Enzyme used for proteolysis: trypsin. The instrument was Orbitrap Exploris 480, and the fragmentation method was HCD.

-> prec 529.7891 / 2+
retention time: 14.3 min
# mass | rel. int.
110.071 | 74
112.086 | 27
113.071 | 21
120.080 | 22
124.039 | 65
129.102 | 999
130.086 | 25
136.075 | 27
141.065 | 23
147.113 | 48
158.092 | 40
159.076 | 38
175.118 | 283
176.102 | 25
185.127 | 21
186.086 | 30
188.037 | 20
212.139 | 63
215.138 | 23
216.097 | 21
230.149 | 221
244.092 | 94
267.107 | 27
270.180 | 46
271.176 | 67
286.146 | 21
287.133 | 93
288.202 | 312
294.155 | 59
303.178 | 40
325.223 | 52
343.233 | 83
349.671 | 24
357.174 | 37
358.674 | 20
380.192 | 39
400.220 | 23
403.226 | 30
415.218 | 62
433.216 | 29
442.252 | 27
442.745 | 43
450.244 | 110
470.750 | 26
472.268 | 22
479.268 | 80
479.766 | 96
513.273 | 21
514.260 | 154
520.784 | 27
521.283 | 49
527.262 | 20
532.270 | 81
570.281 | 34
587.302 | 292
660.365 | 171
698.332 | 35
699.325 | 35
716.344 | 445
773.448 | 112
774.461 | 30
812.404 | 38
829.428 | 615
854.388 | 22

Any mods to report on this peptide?
No, none.

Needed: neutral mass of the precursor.
1057.564 Da, found by subtracting 1.00728 from the m/z and multiplying the difference by 2.

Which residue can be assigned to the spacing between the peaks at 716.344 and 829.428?
gap=113.084; residue=leucine or isoleucine (L/I); residue mass=113.084

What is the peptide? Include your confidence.
TKIEHFQR, probability 0.99

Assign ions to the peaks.
y1 +R 175.118, y2 +Q 303.178, y3 +F 450.244, y4 +H 587.302, y4 2+ 294.155, y5 +E 716.344, y5 2+ 358.674, y6 +I 829.428, y6 2+ 415.218, y7 2+ +K 479.268, b2 +TK 230.149, b3 +I 343.233, y1-NH3 158.092, y3-NH3 433.216, y4-NH3 570.281, y5-H2O 698.332, y5-NH3 699.325, y5-H2O 2+ 349.671, y6-NH3 812.404, y7-NH3 2+ 470.750, b2-H2O 212.139, b3-H2O 325.223, precursor-H2O 2+ 520.784, int(EH) 267.107, int(IEH) 380.192, int(IEHF) 527.262, imm. H 110.071, imm. R-NH3 112.086, imm. F 120.080, y7 2+ 13C 479.766

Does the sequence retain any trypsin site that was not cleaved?
The count is 1, after K2.